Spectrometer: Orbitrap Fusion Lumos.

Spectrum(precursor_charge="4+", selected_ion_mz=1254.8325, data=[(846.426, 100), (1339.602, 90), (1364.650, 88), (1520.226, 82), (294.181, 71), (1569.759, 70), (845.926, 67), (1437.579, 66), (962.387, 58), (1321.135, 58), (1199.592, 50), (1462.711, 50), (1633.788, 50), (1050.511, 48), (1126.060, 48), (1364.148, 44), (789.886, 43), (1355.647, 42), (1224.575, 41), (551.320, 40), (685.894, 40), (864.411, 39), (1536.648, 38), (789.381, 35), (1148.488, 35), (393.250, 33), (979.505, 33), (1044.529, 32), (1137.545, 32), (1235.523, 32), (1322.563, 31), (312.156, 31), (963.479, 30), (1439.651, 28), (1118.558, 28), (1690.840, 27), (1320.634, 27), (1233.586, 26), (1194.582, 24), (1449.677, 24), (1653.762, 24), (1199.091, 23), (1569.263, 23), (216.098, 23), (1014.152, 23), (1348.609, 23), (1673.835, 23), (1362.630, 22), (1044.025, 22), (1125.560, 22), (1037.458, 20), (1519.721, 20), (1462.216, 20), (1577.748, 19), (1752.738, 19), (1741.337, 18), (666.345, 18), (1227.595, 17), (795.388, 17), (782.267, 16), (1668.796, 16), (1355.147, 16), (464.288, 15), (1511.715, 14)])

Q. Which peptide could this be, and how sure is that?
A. KLLHQYYGDDESKIPAVEYFGGESPVDVQSQVDSSSVS[Phospho]EDSAVFK 0.99

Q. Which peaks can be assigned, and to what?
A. 846.43 [b14²⁺+i] | 1339.60 [y13-H3PO4] | 1364.65 [b24²⁺+i] | 294.18 [y2] | 1569.76 [b28²⁺+i] | 845.93 [b14²⁺] | 1437.58 [y13] | 962.39 [y8] | 1321.14 [b23²⁺+i] | 1199.59 [b20²⁺+i] | 1462.71 [b26²⁺+i] | 1050.51 [y10-H3PO4] | 1126.06 [b19²⁺+i] | 1364.15 [b24²⁺] | 789.89 [b13²⁺+i] | 1355.65 [b24-NH3²⁺] | 1224.58 [y12-H3PO4] | 551.32 [y5] | 864.41 [y8-H3PO4] | 1536.65 [y14] | 789.38 [b13²⁺] | 1148.49 [y10] | 393.25 [y3] | 979.51 [b17²⁺] | 1044.53 [b18²⁺+i] | 1137.55 [y11-H3PO4] | 1235.52 [y11] | 1322.56 [y12] | 312.16 [internal PVD] | 963.48 [y9-H3PO4] | 1118.56 [b9] | 1690.84 [b14] | 1320.63 [b23²⁺] | 1233.59 [b10] | 1449.68 [b12] | 1653.76 [y16-H3PO4] | 1199.09 [b20²⁺] | 1569.26 [b28²⁺] | 216.10 [internal QS] | 1673.84 [b14-NH3] | 1362.63 [b11] | 1044.03 [b18²⁺] | 1125.56 [b19²⁺] | 1519.72 [b27²⁺] | 1462.22 [b26²⁺] | 1577.75 [b13] | 666.35 [y6] | 1227.60 [b21²⁺] | 795.39 [y7] | 1355.15 [b24-H2O²⁺] | 464.29 [y4]

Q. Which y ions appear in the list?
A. y2, y3, y4, y5, y6, y7, y8, y10, y11, y12, y13 and y14.